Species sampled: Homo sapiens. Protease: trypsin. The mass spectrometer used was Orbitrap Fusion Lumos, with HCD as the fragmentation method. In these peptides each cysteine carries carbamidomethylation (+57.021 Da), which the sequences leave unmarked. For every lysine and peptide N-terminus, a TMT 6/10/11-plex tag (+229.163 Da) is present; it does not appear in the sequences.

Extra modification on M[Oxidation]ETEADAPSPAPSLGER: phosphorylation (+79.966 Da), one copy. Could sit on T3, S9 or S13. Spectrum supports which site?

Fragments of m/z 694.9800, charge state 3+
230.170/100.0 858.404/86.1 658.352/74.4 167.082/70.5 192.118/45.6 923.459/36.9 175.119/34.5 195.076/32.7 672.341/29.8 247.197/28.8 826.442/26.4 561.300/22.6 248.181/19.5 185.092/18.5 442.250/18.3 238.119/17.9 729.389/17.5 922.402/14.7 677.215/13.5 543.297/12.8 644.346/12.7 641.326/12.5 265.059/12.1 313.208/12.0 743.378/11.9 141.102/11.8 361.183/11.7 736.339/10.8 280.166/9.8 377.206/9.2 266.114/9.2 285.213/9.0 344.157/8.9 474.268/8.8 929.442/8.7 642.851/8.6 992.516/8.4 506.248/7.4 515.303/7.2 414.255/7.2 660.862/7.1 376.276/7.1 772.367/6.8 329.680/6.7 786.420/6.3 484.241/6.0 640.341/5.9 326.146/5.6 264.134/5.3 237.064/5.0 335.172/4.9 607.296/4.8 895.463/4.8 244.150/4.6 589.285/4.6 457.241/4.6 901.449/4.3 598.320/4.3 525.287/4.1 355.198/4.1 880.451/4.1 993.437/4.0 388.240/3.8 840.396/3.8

Result: site S9, M[Oxidation]ETEADAPS[Phospho]PAPSLGER. The ions y5 at 561.300, y6 at 658.352 and y8 at 826.442 fit S9 and not S13. The assignment to S9 agrees with b3 at 607.296, b4 at 736.339 and b6 at 922.402, while the assignment to T3 does not.

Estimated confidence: confident
Assignments:
175.119 → y1
230.170 → cleaved tag
329.680 → y6(2+)
344.157 → y3-17
355.198 → internal-PSLG
361.183 → y3
377.206 → b1
442.250 → b2-64
457.241 → y4-17
474.268 → y4
484.241 → internal-PSLGE
506.248 → b2
543.297 → b3-64
561.300 → y5
589.285 → b3-18
607.296 → b3
640.341 → y6-18
641.326 → y6-17
658.352 → y6
672.341 → b4-64
729.389 → y7
736.339 → b4
743.378 → b5-64
826.442 → y8
858.404 → b6-64
895.463 → y9-98
922.402 → b6
929.442 → b7-64
992.516 → y10-98
993.437 → b7